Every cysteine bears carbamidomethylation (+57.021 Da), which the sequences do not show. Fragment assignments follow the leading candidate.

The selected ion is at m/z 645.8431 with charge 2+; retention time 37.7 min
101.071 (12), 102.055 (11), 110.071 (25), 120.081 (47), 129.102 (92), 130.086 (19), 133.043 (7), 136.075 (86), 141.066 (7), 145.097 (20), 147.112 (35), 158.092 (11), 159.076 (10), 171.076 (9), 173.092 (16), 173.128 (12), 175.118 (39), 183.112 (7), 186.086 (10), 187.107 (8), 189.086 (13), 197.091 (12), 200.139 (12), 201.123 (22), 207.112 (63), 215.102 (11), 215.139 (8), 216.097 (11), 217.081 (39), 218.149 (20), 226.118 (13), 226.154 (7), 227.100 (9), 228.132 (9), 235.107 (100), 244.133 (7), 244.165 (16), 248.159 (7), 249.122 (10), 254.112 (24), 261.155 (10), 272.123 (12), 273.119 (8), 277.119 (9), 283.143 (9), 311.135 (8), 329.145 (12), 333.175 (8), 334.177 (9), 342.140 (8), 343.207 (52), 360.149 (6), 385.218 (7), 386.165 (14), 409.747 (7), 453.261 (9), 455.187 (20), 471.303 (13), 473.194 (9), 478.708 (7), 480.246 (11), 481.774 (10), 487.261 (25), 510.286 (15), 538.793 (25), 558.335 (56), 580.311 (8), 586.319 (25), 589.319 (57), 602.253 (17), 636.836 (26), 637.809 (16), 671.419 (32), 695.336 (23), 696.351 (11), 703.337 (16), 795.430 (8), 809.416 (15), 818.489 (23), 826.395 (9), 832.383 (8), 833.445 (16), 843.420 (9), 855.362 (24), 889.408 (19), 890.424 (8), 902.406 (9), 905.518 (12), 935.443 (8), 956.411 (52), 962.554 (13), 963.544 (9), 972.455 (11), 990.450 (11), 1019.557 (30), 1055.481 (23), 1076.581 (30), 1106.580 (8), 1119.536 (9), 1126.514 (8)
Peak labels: 175.12 is y1, 343.21 is y3, 471.30 is y4, 558.34 is y5, 671.42 is y6, 818.49 is y7, 409.75 is y7²⁺, 905.52 is y8, 453.26 is y8²⁺, 481.77 is y9²⁺, 1019.56 is y10, 510.29 is y10²⁺, 1076.58 is y11, 538.79 is y11²⁺, 589.32 is y12²⁺, 215.10 is b2, 272.12 is b3, 329.15 is b4, 386.17 is b5, 473.19 is b6, 158.09 is y1-NH3, 580.31 is y12-H2O²⁺, 197.09 is b2-H2O, 254.11 is b3-H2O, 311.14 is b4-H2O, 455.19 is b6-H2O, 602.25 is b7-H2O, 187.11 is a2, 244.13 is a3, 636.84 is parent-H2O²⁺, 216.10 is int. TGG, 273.12 is int. TGGG, 120.08 is imm F
Best match: [Acetyl]-ATGGGSFISKPAR
Reliability: very high, 99%
Modifications: acetylation on the N-terminus
Elemental formula: C56H91N17O18
Mass error: -0.9 ppm
Matched intensity: 36%
Bond coverage: 11 of 12
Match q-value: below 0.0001
Observed mass: 1289.672 Da
Residues whose order the peaks leave open: P11-A12
Apparently also in the isolation window: GFKVDNSSLTGESEPQSR, 3+, precursor 646.65. Ions: 487.26 is y4, 703.34 is y6, 832.38 is y7, 990.45 is y9

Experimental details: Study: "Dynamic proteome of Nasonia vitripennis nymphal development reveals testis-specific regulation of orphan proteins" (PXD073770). Organism of origin: Nasonia vitripennis. Peptides were produced with trypsin as the protease. Measured on Q Exactive HF.